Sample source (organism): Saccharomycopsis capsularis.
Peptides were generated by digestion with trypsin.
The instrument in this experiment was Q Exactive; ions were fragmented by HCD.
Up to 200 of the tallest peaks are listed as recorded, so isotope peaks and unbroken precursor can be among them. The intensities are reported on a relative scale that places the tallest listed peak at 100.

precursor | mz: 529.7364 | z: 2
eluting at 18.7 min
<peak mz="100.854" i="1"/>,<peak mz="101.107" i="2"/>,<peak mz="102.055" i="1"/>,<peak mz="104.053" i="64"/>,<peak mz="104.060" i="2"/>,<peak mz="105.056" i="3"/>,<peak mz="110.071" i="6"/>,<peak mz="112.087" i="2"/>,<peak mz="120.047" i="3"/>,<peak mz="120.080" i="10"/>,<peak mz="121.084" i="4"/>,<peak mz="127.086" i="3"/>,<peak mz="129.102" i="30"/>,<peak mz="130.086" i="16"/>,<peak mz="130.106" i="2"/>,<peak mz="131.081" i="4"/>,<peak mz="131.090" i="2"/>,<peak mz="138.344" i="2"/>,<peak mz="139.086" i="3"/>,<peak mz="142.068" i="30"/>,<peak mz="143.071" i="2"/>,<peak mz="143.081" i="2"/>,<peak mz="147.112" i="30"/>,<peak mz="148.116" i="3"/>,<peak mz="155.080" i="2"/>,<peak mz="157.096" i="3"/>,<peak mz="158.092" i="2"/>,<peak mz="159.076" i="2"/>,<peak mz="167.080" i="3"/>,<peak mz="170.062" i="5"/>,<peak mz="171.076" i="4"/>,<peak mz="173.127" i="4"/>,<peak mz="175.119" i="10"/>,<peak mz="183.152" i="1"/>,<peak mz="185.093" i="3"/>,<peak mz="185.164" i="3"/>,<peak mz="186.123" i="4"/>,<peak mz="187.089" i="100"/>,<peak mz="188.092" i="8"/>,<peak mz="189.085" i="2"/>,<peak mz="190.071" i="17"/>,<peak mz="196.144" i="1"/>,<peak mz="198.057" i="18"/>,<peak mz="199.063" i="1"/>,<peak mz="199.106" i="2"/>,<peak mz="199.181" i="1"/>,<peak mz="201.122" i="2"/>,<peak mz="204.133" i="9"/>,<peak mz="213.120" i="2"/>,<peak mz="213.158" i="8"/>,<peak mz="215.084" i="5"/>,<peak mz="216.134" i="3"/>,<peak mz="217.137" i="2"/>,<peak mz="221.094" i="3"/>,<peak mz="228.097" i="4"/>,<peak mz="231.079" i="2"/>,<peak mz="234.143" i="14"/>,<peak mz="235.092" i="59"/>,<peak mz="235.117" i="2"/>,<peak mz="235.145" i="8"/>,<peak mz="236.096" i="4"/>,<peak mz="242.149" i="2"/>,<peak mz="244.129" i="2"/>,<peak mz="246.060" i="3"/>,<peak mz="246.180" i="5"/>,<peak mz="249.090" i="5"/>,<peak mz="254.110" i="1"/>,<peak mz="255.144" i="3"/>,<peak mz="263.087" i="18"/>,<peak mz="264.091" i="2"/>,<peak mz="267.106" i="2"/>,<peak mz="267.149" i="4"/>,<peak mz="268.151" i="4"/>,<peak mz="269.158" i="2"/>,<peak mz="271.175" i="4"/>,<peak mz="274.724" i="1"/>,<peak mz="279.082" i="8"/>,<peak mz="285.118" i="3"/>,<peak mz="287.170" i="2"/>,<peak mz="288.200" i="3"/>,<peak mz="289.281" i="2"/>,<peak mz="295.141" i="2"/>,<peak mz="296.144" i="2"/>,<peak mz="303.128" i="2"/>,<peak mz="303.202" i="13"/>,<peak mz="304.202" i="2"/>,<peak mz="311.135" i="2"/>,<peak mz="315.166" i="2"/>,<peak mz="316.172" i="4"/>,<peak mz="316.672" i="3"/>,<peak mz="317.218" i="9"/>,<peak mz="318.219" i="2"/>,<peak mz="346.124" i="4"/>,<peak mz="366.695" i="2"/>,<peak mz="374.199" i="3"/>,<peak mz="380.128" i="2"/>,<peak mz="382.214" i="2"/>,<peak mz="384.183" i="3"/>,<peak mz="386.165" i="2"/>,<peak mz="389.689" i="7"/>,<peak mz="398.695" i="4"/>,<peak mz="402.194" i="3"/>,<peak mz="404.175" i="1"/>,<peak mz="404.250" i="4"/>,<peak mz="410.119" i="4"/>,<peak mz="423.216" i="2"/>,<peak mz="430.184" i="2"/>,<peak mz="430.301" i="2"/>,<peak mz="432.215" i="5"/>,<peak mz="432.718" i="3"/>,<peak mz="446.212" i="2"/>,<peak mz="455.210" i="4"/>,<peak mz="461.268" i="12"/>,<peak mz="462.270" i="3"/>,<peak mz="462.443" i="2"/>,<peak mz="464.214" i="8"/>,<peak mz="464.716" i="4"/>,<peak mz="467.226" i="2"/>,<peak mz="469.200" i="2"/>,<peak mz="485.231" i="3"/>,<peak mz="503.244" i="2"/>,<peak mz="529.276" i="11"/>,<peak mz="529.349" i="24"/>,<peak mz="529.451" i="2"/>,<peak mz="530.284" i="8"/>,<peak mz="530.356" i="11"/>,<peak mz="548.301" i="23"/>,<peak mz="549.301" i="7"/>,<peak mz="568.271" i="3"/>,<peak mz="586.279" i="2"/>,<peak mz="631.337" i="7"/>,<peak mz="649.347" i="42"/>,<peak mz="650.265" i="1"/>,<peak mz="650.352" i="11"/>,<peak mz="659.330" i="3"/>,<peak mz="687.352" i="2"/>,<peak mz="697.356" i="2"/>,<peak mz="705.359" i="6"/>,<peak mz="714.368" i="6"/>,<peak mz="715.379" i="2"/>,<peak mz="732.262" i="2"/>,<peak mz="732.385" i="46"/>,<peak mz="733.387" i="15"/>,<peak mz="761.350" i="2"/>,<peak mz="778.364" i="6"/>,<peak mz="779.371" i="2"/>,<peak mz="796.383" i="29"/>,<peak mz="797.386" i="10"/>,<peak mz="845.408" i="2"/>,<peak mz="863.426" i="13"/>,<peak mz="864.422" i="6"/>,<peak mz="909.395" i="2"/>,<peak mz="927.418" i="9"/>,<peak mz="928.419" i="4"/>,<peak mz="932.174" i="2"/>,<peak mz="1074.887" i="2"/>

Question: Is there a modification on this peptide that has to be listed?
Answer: Yes, the peptide carries oxidation on M3.

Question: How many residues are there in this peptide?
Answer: Residues: 10.

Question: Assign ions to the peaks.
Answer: 104.053 immonium M, 235.092 a2, 732.385 y8-CH4SO, 649.347 y7, 129.102 y1-H2O, 147.112 y1, 796.383 y8, 548.301 y6, 263.087 b2, 130.086 y1-NH3, 733.387 y8-CH4SO isotope, 863.426 y9-CH4SO, 303.202 y3, 461.268 y5, 650.352 y7 isotope, 797.386 y8 isotope, 927.418 y9, 279.082 internal MM[+15.9949], 464.214 y9 2+, 389.689 y8-H2O 2+, 631.337 y7-H2O, 549.301 y6 isotope, 864.422 y9-CH4SO isotope, 778.364 y8-H2O, 246.180 y2, 432.215 y9-CH4SO 2+, 249.090 internal M[+15.9949]T, 404.250 y4, 346.124 b3-CH4SO, 316.172 y7-H2O 2+, 171.076 internal TS-H2O, 464.716 y9 2+ isotope, 398.695 y8 2+, 410.119 b3, 236.096 a2 isotope, 455.210 y9-H2O 2+, 928.419 y9 isotope, 131.081 internal GT-CO, 157.096 internal GV, 148.116 y1 isotope, 316.672 y7-H2O 2+ isotope, 462.270 y5 isotope, 105.056 immonium M isotope, 432.718 y9-CH4SO 2+ isotope, 221.094 internal M[+15.9949]T-CO, 779.371 y8-H2O isotope, 189.085 internal TS, 131.090 y1-NH3 isotope, 159.076 internal GT, 303.128 internal SGTG, 231.079 internal M[+15.9949]T-H2O, 130.106 y1-H2O isotope, 304.202 y3 isotope, 380.128 internal MM[+15.9949]T, 366.695 y8-CH4SO 2+, 264.091 b2 isotope, 315.166 internal GTGV, 101.107 immonium K

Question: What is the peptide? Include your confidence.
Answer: MMM[+15.9949]TSGTGVK
Estimated confidence: 0.99